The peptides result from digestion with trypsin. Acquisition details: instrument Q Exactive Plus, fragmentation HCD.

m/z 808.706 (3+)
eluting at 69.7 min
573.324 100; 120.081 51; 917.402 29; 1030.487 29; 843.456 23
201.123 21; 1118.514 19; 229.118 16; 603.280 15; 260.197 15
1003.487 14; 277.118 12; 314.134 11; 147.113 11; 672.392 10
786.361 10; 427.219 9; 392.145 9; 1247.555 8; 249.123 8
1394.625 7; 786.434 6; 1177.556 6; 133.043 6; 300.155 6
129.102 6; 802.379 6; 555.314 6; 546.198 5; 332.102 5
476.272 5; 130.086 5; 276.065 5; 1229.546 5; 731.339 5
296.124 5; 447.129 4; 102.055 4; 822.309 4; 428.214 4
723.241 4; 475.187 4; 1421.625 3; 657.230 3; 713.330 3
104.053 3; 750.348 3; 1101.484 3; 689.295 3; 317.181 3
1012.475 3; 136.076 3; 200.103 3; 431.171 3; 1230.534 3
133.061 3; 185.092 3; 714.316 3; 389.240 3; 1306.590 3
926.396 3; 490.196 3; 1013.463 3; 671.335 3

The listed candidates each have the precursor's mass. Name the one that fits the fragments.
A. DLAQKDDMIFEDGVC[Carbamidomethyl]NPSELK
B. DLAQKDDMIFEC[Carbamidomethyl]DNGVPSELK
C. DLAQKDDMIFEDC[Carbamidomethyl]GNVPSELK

DLAQKDDMIFEDC[Carbamidomethyl]GNVPSELK (C). b and y ions matched in the spectrum: 20 for A, 20 for B and 23 for C.

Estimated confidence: 0.99
Assignments: [(147.113, "y1+"), (260.197, "y2+"), (389.240, "y3+"), (476.272, "y4+"), (573.324, "y5+"), (672.392, "y6+"), (786.434, "y7+"), (843.456, "y8+"), (1003.487, "y9+"), (1118.514, "y10+"), (1247.555, "y11+"), (1394.625, "y12+"), (229.118, "b2+"), (300.155, "b3+"), (428.214, "b4+"), (671.335, "b6+"), (786.361, "b7+"), (917.402, "b8+"), (1030.487, "b9+"), (1177.556, "b10+"), (1306.590, "b11+"), (1421.625, "b12+"), (926.396, "b16++"), (129.102, "y1-H2O+"), (130.086, "y1-NH3+"), (555.314, "y5-H2O+"), (1101.484, "y10-NH3+"), (1229.546, "y11-H2O+"), (1230.534, "y11-NH3+"), (1012.475, "b9-H2O+"), (1013.463, "b9-NH3+"), (201.123, "a2+"), (185.092, "int(PS)"), (200.103, "int(AQ)"), (249.123, "int(FE-CO)"), (276.065, "int(DC[Carbamidomethyl])"), (277.118, "int(FE)"), (296.124, "int(PSE-H2O)"), (314.134, "int(PSE)"), (332.102, "int(C[Carbamidomethyl]GN)"), (392.145, "int(FED)"), (427.219, "int(PSEL)"), (431.171, "int(C[Carbamidomethyl]GNV)"), (447.129, "int(DC[Carbamidomethyl]GN)"), (475.187, "int(DDMI)"), (490.196, "int(KDDM)"), (102.055, "Imm-E"), (104.053, "Imm-M"), (120.081, "Imm-F"), (133.043, "Imm-C(cam)")]